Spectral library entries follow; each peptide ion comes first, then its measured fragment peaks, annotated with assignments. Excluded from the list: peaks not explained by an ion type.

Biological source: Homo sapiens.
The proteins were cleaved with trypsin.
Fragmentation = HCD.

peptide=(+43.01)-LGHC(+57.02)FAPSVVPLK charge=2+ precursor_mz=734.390
110.072 40 imm H
120.081 36 imm F
129.102 28 a1
130.086 11 y1-NH3
147.113 47 y1
183.149 22 int PL-CO
211.145 14 int PL
323.182 10 a3
351.179 29 b3
357.250 100 y3
456.318 11 y4
511.211 13 b4
729.314 34 b6
810.500 11 y8
957.587 10 y9
1111.545 10 b10
1117.598 9 y10
Chance of being right: 99%